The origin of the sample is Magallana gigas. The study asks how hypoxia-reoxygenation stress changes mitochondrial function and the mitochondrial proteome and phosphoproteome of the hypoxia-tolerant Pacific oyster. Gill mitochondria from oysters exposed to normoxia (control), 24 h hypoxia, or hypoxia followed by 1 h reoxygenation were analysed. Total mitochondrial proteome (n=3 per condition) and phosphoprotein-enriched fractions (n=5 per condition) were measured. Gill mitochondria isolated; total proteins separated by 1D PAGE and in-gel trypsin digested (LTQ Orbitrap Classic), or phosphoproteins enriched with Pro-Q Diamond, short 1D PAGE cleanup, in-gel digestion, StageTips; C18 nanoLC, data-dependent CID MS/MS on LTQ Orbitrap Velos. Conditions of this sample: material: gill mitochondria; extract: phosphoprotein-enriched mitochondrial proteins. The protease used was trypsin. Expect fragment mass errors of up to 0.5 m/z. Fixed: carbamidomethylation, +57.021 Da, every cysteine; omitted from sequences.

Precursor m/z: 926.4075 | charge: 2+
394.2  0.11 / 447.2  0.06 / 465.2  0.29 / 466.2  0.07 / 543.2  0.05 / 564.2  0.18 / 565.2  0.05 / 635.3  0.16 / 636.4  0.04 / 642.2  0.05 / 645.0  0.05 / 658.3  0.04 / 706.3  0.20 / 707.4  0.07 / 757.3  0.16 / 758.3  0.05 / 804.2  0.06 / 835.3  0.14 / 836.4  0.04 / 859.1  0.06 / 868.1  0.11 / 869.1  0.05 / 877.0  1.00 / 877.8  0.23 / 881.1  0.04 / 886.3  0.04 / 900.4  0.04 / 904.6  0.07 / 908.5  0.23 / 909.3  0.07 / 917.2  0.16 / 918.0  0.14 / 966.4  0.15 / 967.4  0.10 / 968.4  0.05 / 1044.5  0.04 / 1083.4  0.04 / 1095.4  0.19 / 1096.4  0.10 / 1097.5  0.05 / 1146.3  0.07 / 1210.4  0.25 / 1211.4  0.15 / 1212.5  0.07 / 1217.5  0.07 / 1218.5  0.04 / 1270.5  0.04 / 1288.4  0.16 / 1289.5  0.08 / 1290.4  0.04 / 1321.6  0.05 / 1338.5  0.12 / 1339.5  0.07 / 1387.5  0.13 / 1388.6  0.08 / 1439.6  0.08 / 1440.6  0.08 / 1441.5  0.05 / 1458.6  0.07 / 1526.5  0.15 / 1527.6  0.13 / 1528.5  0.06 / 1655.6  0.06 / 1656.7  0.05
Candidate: VPESTQDEMEAAVASCK (0.99)
Molecular formula: C74H122N20O31S2
Calculated mass: 1850.8026 Da
Matched intensity: 74%
Bonds covered: 14 of 16
Residues whose order the peaks leave open: S15-K17
Fragment assignments: 394.2 [y3]; 465.2 [y4]; 564.2 [y5]; 635.3 [y6]; 706.3 [y7]; 835.3 [y8]; 966.4 [y9]; 1095.4 [y10]; 1210.4 [y11]; 1338.5 [y12]; 1439.6 [y13]; 1526.5 [y14]; 1655.6 [y15]; 877.0 [y16^2]; 642.2 [b6]; 757.3 [b7]; 886.3 [b8]; 1146.3 [b10]; 1217.5 [b11]; 1288.4 [b12]; 1387.5 [b13]; 1458.6 [b14]; 447.2 [y4-H2O]; 1321.6 [y12-NH3]; 1270.5 [b12-H2O]; 1440.6 [b14-H2O]; 917.2 [parent-H2O^2]; 466.2 [y4 isotope]; 565.2 [y5 isotope]; 636.4 [y6 isotope]; 707.4 [y7 isotope]; 758.3 [b7 isotope]; 836.4 [y8 isotope]; 967.4 [y9 isotope]; 1096.4 [y10 isotope]; 1211.4 [y11 isotope]; 1218.5 [b11 isotope]; 1289.5 [b12 isotope]; 1339.5 [y12 isotope]; 1388.6 [b13 isotope]; 1656.7 [y15 isotope]